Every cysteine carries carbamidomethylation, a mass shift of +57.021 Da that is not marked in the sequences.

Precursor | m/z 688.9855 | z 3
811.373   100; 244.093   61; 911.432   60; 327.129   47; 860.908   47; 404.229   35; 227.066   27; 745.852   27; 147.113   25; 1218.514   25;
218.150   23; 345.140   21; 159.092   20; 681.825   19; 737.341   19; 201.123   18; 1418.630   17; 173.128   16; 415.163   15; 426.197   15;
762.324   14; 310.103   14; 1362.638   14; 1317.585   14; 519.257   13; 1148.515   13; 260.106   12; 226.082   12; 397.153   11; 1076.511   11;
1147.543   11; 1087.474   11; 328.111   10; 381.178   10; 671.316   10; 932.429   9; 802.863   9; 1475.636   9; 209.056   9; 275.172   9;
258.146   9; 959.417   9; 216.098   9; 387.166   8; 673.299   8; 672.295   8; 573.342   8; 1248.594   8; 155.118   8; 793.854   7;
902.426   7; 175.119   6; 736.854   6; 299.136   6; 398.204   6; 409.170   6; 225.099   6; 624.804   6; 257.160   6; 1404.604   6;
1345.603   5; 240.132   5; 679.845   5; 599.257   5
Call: DQTVMQNTAGRNTEDWAK
Assignment confidence: 99%
Formula: C84H133N27O32S | Theoretical neutral mass: 2063.9331 Da | Mass error: +0.8 ppm | Share of listed intensity explained: 68% | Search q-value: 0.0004 | Neutral mass: 2063.935 Da | Residues whose order the peaks leave open: D1-Q2, G10-E14
Peak annotations:
mz,ion
147.11,y1
218.15,y2
404.23,y3
519.26,y4
1076.51,y9
1147.54,y10
1248.59,y11
624.80,y11^2
1362.64,y12
681.83,y12^2
745.85,y13^2
811.37,y14^2
860.91,y15^2
911.43,y16^2
244.09,b2
345.14,b3
201.12,y2-NH3
1345.60,y12-NH3
736.85,y13-H2O^2
737.34,y13-NH3^2
802.86,y14-NH3^2
902.43,y16-H2O^2
226.08,b2-H2O
227.07,b2-NH3
327.13,b3-H2O
328.11,b3-NH3
426.20,b4-H2O
216.10,a2
260.11,MQ internal
159.09,imm. W

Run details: This one is from Ursus arctos arctos. Conditions of this sample: material: blood plasma (EDTA); extract: 50K MWCO filter permeate. Enzyme: trypsin. Fragmentation: HCD; instrument: Q Exactive HF.